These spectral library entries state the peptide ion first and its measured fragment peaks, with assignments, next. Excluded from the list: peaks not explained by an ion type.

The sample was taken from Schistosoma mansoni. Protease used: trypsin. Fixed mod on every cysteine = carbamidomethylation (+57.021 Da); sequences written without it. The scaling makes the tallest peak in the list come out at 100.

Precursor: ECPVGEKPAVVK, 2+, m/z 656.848
[
[102.055,25] = a1+
[129.102,79] = y1-H2O+
[130.086,34] = y1-NH3+
[147.113,51] = y1+
[246.181,24] = y2+
[262.085,15] = a2+
[268.165,33] = internal PAV
[272.069,18] = b2-H2O+
[290.080,44] = b2+
[315.166,14] = internal GEK
[367.234,20] = internal PAVV
[383.192,28] = internal PVGE
[511.288,16] = internal PVGEK
[513.339,75] = y5+
[641.432,18] = y6+
[827.497,68] = y8+
[926.566,36] = y9+
[1023.622,100] = y10+
]
Probability correct: 99%

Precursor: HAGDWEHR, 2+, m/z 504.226
[
[110.071,100] = imm. H
[112.087,3] = imm. R-NH3
[175.119,17] = y1+
[181.108,19] = a2+
[209.103,28] = b2+
[295.151,3] = y2-NH3+
[312.177,18] = y2+
[381.152,4] = b4+
[627.301,26] = y4+
[799.346,40] = y6+
[870.387,35] = y7+
]
Probability correct: 99%

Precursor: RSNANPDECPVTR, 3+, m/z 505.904
[
[133.043,11] = imm. C(cam)
[175.119,18] = y1+
[185.092,8] = internal PD-CO
[213.087,29] = internal PD
[259.141,5] = y2-NH3+
[276.167,9] = y2+
[342.130,10] = internal PDE
[358.183,17] = b3+
[375.236,12] = y3+
[401.225,17] = a4+
[429.220,20] = b4+
[454.276,3] = y4-H2O+
[455.261,5] = y4-NH3+
[472.287,100] = y4+
[515.269,13] = a5+
[526.237,11] = b5-NH3+
[543.263,86] = b5+
[544.252,20] = y9++
[632.320,37] = y5+
[738.315,3] = b7-NH3+
[743.351,22] = y6-H2O+
[755.341,28] = b7+
[761.360,48] = y6+
[876.386,30] = y7+
[884.384,18] = b8+
[973.442,6] = y8+
]
Probability correct: 99%

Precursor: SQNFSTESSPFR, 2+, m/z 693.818
[
[101.071,22] = imm. Q
[102.055,18] = imm. E
[120.081,100] = imm. F
[158.092,18] = y1-NH3+
[175.119,75] = y1+
[216.098,64] = b2+
[402.211,19] = y3-NH3+
[593.303,31] = y5+
[823.391,36] = y7+
[910.424,65] = y8+
[1057.495,27] = y9+
[1171.533,29] = y10+
]
Probability correct: 99%